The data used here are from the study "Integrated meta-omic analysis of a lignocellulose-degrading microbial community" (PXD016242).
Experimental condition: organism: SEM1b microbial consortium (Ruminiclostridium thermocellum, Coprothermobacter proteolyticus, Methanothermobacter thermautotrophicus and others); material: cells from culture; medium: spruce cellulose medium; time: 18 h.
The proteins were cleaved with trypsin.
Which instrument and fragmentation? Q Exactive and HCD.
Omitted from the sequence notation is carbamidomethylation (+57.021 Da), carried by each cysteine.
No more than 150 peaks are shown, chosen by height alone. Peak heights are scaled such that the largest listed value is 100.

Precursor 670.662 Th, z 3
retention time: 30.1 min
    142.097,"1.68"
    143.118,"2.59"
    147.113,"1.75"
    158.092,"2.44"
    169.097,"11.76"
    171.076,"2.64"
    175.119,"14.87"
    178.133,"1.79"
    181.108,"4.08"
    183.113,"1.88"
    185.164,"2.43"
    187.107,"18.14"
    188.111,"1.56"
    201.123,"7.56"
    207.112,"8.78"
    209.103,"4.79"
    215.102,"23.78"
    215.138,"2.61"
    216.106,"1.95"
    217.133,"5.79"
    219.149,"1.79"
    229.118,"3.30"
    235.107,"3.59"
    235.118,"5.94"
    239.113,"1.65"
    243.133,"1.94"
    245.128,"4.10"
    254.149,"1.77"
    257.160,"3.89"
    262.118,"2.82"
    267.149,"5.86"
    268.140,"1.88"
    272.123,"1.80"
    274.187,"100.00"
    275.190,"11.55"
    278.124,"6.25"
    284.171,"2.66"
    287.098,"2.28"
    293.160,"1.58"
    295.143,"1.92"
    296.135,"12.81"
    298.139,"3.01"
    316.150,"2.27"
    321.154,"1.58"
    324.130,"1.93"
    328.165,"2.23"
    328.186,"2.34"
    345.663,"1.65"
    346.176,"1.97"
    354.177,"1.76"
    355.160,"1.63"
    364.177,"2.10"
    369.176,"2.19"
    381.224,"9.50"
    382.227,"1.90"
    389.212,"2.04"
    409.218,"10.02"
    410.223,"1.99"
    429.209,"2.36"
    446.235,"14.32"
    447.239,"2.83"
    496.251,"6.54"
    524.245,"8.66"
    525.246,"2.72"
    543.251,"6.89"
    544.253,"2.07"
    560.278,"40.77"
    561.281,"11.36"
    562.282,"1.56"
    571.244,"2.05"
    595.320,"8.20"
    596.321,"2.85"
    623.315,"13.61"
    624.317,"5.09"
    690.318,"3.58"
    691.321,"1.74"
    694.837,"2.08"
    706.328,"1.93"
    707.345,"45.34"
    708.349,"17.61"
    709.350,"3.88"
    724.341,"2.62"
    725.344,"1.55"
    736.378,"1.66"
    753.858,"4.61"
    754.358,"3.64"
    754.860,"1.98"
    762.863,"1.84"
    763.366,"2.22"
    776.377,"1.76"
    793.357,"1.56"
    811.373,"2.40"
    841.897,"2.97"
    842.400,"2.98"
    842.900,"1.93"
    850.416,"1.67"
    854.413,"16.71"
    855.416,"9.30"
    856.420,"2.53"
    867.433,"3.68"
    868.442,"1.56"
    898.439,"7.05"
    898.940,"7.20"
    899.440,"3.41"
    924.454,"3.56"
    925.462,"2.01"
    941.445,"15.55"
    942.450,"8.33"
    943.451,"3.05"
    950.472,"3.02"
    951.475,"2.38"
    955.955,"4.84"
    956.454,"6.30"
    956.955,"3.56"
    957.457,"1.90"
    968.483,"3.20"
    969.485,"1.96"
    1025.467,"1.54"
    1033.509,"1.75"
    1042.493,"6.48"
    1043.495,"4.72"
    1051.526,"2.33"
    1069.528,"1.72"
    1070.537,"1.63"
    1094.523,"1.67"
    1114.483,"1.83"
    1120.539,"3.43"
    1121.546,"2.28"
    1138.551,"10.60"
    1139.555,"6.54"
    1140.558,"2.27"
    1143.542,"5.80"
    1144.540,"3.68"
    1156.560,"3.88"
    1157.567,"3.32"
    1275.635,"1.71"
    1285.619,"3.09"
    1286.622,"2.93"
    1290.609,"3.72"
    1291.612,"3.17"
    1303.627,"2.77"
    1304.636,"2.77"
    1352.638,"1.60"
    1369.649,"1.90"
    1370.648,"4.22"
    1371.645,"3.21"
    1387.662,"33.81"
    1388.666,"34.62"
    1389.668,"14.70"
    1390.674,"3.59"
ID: VDISAHPFTTSFFNGDVR
Estimated confidence: near certain
Close rivals: -
Modified residues: none
Theoretical neutral mass: 2008.9643 Da
Share of listed intensity explained: 86%
Species: Coprothermobacter proteolyticus
Neutral mass: 2008.964 Da
Residues the ladder does not order: S4-A5
Identified fragments: 274.187 is y2, 707.345 is y6, 560.278 is y5, 1388.666 is y12 isotope, 1387.662 is y12, 215.102 is b2, 187.107 is a2, 708.349 is y6 isotope, 854.413 is y7, 941.445 is y8, 175.119 is y1, 1389.668 is y12 2nd isotope, 446.235 is y4, 623.315 is b6, 296.135 is int. SAH, 275.190 is y2 isotope, 561.281 is y5 isotope, 1138.551 is b11-H2O, 409.218 is int. ISAH, 855.416 is y7 isotope, 207.112 is int. SF-CO, 942.450 is y8 isotope, 595.320 is a6, 201.123 is int. IS, 898.940 is y16^2 isotope, 898.439 is y16^2, 543.251 is y5-NH3, 1139.555 is b11-H2O isotope, 1042.493 is y9, 956.454 is y17^2 isotope, 278.124 is int. SAH-H2O, 235.118 is int. HP, 267.149 is int. FF-CO, 1143.542 is y10, 217.133 is int. PF-CO, 624.317 is b6 isotope, 955.955 is y17^2, 209.103 is int. AH, 1043.495 is y9 isotope, 753.858 is y13-H2O^2, 245.128 is int. PF, 181.108 is int. AH-CO, 257.160 is y2-NH3, 709.350 is y6 2nd isotope, 1156.560 is b11, 1290.609 is y11, 867.433 is b8, 1144.540 is y10 isotope, 754.358 is y13-H2O^2 isotope, 235.107 is int. SF, 1390.674 is y12 3rd isotope, 690.318 is y6-NH3, 956.955 is y17^2 2nd isotope, 899.440 is y16^2 2nd isotope, 1157.567 is b11 isotope, 229.118 is int. DI, 968.483 is b9, 1291.612 is y11 isotope, 1285.619 is b12-H2O, 943.451 is y8 2nd isotope, 950.472 is b9-H2O, 298.139 is int. DIS-H2O, 842.400 is y15^2 isotope, 841.897 is y15^2, 1286.622 is b12-H2O isotope, 596.321 is a6 isotope, 447.239 is y4 isotope, 262.118 is int. FN, 1304.636 is b12 isotope, 1303.627 is b12, 856.420 is y7 2nd isotope, 158.092 is y1-NH3, 951.475 is b9-H2O isotope, 429.209 is y4-NH3, 328.186 is b3, 1051.526 is b10-H2O, 287.098 is int. NGD, 316.150 is int. DIS, 1140.558 is b11-H2O 2nd isotope, 328.165 is int. PFT-H2O, 763.366 is y13^2 isotope, 544.253 is y5-NH3 isotope, 389.212 is y3, 410.223 is int. ISAH isotope, 754.860 is y13-H2O^2 2nd isotope, 346.176 is int. PFT, 969.485 is b9 isotope, 216.106 is b2 isotope, 842.900 is y15^2 2nd isotope, 295.143 is int. FF, 957.457 is y17^2 3rd isotope, 1369.649 is y12-H2O, 183.113 is int. IS-H2O, 762.863 is y13^2, 272.123 is int. GDV, 354.177 is y6^2, 691.321 is y6-NH3 isotope, 1069.528 is b10, 1275.635 is a12, 345.663 is y6-NH3^2, 1070.537 is b10 isotope, 868.442 is b8 isotope, 188.111 is a2 isotope, 562.282 is y5 2nd isotope, 1025.467 is y9-NH3